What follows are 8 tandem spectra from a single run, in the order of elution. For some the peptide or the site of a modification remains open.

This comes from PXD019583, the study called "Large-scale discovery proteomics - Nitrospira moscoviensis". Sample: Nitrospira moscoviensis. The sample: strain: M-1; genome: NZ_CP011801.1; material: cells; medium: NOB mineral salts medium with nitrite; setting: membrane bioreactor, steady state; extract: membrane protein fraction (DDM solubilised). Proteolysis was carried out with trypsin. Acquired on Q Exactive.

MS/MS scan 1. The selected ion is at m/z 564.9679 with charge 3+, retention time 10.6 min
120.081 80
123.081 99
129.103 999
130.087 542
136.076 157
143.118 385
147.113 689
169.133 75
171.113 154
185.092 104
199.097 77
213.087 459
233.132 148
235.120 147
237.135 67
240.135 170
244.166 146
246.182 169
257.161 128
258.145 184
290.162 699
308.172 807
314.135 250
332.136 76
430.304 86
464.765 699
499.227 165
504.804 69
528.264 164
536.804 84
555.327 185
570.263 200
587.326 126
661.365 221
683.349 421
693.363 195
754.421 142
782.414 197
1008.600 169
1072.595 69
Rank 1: AVHPDTPQVRGM[+15.9949]IQK, 90%
Organism: Nitrospira moscoviensis
Precursor neutral mass: 1691.882 Da
Peak annotations:
129.103 y1-18
308.172 b3
290.162 b3-18
147.113 y1
130.087 y1-17
143.118 a2
314.135 internal PDT
661.365 y12-64^2+
693.363 y12^2+
555.327 y10-64^2+
258.145 y2-17
1008.600 y9-64
171.113 b2
257.161 y2-18
587.326 y10^2+
536.804 y9^2+
504.804 y9-64^2+
1072.595 y9

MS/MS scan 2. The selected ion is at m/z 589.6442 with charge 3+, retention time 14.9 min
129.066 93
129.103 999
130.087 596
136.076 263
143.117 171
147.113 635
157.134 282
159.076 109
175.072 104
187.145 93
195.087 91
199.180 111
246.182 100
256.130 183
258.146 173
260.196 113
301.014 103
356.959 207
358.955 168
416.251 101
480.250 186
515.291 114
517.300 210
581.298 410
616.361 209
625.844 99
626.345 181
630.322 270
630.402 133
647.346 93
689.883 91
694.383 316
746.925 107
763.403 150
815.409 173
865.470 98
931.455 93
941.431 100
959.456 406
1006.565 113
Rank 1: VRTTGDQGSGILTSM[+15.9949]VK isolated at M+1, 99%
Organism: Nitrospira moscoviensis
Precursor neutral mass: 1765.911 Da (M+1 peak)
Peak annotations:
129.103 y1-18
147.113 y1
130.087 y1-17
581.298 y5
959.456 b10
694.383 y6
630.322 b6
517.300 y5-64
480.250 y4
258.146 internal SGI
815.409 b8
515.291 b5
159.076 internal TG
416.251 y4-64
246.182 y2

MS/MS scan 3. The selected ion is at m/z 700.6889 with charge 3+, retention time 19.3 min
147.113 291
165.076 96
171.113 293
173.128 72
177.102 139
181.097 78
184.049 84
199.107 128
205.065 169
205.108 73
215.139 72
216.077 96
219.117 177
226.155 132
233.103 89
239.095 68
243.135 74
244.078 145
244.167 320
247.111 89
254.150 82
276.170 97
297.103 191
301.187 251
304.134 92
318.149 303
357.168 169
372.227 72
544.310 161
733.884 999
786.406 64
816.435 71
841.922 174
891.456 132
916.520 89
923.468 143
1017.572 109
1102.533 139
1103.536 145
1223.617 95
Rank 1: LGM[+15.9949]VTDPAGPERLSDATAGPK isolated at M+1, 90%
Organism: Nitrospira moscoviensis
Precursor neutral mass: 2099.045 Da (M+1 peak)
Peak annotations:
733.884 y15^2+
244.167 y2
318.149 b3
171.113 b2
147.113 y1
301.187 y3
219.117 internal M[+15.9949]V-28
841.922 y17^2+
205.065 internal GM[+15.9949]
544.310 y6
891.456 y18^2+
226.155 y2-18
304.134 internal GM[+15.9949]V
247.111 internal M[+15.9949]V
254.150 b3-64
372.227 y4

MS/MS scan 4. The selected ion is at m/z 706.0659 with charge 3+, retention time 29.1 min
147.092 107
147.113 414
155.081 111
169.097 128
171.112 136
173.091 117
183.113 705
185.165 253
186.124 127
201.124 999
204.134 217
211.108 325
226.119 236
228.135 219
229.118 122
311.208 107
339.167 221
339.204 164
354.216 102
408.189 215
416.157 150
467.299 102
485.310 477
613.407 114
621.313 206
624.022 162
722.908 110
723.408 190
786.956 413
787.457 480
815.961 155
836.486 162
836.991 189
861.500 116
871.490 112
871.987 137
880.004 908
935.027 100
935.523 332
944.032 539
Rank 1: EVQSVSQLRNLVARTMVGK isolated at M+1, 90%
Organism: Nitrospira moscoviensis
Precursor neutral mass: 2115.176 Da (M+1 peak)
Peak annotations:
201.124 a2
880.004 y16^2+
944.032 y17^2+
787.457 y14^2+ iso1
147.113 y1
786.956 y14^2+
935.523 y17-17^2+
211.108 b2-18
339.167 b3-18
228.135 internal VQ
204.134 y2
836.991 y15^2+ iso1
836.486 y15^2+
871.987 y16-17^2+ iso1
171.112 internal VA
186.124 y2-18
229.118 b2
861.500 y8
871.490 y16-17^2+
935.027 y17-18^2+

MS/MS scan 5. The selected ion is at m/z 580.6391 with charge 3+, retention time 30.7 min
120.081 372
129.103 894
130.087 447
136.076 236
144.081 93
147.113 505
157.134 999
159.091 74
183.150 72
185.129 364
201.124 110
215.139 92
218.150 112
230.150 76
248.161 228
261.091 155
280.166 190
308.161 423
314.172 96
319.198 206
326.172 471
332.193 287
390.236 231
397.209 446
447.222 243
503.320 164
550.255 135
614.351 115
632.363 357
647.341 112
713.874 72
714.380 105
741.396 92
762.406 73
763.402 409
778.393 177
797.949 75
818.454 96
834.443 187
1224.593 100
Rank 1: AIEAFERYLSLN[+0.9840]GGAK, 90%
Organism: Nitrospira moscoviensis
Precursor neutral mass: 1738.895 Da
Peak annotations:
157.134 a2
129.103 y1-18
147.113 y1
130.087 y1-17
120.081 imm F
185.129 b2
332.193 y4
447.222 y5
136.076 imm Y
778.393 y14^2+
647.341 y7
218.150 y2
201.124 y2-17
714.380 y13^2+ iso1
314.172 b3
713.874 y13^2+

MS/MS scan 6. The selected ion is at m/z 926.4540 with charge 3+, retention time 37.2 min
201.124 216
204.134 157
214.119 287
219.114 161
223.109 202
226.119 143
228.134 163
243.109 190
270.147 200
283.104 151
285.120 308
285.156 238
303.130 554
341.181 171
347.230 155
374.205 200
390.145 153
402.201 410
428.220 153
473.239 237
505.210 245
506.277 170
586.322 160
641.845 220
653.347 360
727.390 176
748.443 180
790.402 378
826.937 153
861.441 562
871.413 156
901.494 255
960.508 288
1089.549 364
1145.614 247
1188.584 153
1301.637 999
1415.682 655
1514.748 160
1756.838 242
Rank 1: STNVALSSIM[+15.9949]GGQVNPDEVAHFMRSI isolated at M+1, 98%
Organism: Nitrospira moscoviensis
Precursor neutral mass: 2776.340 Da (M+1 peak)
Peak annotations:
1301.637 y11
1415.682 y12
861.441 y7
303.130 b3
402.201 b4
790.402 y6
1089.549 y9
653.347 y5
285.120 b3-18
960.508 y8
214.119 internal NV
1756.838 y16
285.156 internal NVA
473.239 b5
201.124 y2-18
374.205 a4
243.109 internal GGQ
506.277 y4
228.134 internal QV
1514.748 y13
586.322 b6
390.145 internal M[+15.9949]GGQ

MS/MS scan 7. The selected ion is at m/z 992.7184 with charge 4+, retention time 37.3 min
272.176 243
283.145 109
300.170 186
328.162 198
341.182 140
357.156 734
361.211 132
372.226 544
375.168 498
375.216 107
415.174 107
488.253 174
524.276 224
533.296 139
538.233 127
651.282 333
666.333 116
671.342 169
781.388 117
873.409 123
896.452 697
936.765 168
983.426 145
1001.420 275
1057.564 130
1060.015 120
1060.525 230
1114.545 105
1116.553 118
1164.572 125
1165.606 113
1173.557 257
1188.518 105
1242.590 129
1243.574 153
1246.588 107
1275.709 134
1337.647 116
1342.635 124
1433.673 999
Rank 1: STWLFSKGQEYM[+15.9949]WWNNVETKPYGGYPQFYDVK isolated at M+3, 80%; or STWLFSKGQEYM[+15.9949]WWNN[+0.9840]VETKPYGGYPQFYDVK isolated at M+2, 5%; or STWLFSKGQEYM[+15.9949]WWN[+0.9840]NVETKPYGGYPQFYDVK isolated at M+2, 5%
Deamidation and a 13C precursor both add about 1 Da.
Precursor neutral mass: 3966.844 Da (M+3 peak)
Peak annotations, taking the likeliest candidate:
1433.673 y12
357.156 b3-18
896.452 y7
375.168 b3
651.282 internal PQFYD
1173.557 y10
272.176 internal WL-28
1060.525 y18^2+ iso1
524.276 y4
328.162 internal NNV
300.170 internal WL
488.253 b4
671.342 y5
361.211 y3
538.233 internal PYGGY
1164.572 b10
1060.015 y18^2+
1116.553 y9
781.388 y13^2+
415.174 internal WNN

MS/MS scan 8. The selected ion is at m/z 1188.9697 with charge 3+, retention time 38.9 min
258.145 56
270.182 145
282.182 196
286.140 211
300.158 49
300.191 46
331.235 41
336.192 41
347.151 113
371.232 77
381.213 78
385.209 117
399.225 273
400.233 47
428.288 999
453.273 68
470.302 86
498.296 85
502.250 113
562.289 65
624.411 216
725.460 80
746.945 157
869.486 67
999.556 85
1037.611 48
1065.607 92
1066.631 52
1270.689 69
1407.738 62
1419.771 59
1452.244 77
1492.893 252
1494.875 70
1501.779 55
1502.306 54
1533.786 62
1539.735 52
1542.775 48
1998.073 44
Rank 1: LGVEVYGN[+0.9840]QTM[+15.9949]MLLYNIDPARVASSVTPVPLAK isolated at M+1, 30%; or LGVEVYGNQTMM[+15.9949]LLYNIDPARVASSVTPVPLAK isolated at M+2, 25%; or LGVEVYGNQTM[+15.9949]MLLYNIDPARVASSVTPVPLAK isolated at M+2, 25%; or LGVEVYGNQ[+0.9840]TM[+15.9949]MLLYNIDPARVASSVTPVPLAK isolated at M+1, 5%
Organism: Nitrospira moscoviensis
Precursor neutral mass: 3563.887 Da (M+1 peak)
Peak annotations, taking the likeliest candidate:
428.288 y4
399.225 b4
1492.893 y15
624.411 y6
286.140 internal GVE
282.182 internal PLA
746.945 y15^2+
270.182 b3
385.209 internal GVEV
470.302 a5
498.296 b5
999.556 y19^2+
725.460 y7
381.213 b4-18
1452.244 y27^2+
371.232 a4
1533.786 y28^2+
258.145 internal VAS
331.235 y3